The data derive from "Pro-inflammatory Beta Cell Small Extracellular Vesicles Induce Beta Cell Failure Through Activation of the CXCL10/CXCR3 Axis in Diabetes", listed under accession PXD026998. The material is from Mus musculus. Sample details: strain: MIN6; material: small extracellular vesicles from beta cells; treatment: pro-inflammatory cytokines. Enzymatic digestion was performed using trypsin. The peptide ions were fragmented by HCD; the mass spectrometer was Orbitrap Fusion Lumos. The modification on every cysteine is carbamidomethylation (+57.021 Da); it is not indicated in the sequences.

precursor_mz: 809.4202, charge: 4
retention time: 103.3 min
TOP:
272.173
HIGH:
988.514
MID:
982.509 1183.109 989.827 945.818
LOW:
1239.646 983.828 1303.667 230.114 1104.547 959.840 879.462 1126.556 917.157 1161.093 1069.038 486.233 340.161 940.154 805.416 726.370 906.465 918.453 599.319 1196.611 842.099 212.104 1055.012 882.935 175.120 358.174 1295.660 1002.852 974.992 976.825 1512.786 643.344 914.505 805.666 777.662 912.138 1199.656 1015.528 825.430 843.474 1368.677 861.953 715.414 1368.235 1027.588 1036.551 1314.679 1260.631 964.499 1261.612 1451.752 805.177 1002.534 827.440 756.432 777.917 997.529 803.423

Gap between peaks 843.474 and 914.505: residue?
Here the gap is 71.031, a match for alanine (A) with its residue mass of 71.037.

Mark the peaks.
175.120 (y1) | 272.173 (y2) | 715.414 (y6) | 843.474 (y7) | 914.505 (y8) | 1027.588 (y9) | 861.953 (y15^2) | 803.423 (y21^3) | 879.462 (y23^3) | 917.157 (y24^3) | 959.840 (y25^3) | 1002.534 (y26^3) | 230.114 (b3) | 358.174 (b4) | 486.233 (b5) | 599.319 (b6) | 827.440 (b8) | 1512.786 (b14) | 825.430 (b15^2) | 882.935 (b16^2) | 918.453 (b17^2) | 974.992 (b18^2) | 1055.012 (b19^2) | 1104.547 (b20^2) | 1161.093 (b21^2) | 1196.611 (b22^2) | 1260.631 (b23^2) | 988.514 (b27^3) | 212.104 (b3-18) | 340.161 (b4-18) | 805.177 (p-17^4)

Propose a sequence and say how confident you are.
GATQQILDEAERSLHDALCVLAQTVKDPR [99%]

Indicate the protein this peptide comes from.
T-complex protein 1 subunit beta (Cct2, P80314), residues 377 to 405.

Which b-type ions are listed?
b3, b4, b5, b6, b8, b14, b15, b16, b17, b18, b19, b20, b21, b22, b23 and b27.

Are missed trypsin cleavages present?
2, namely after R12 and K26.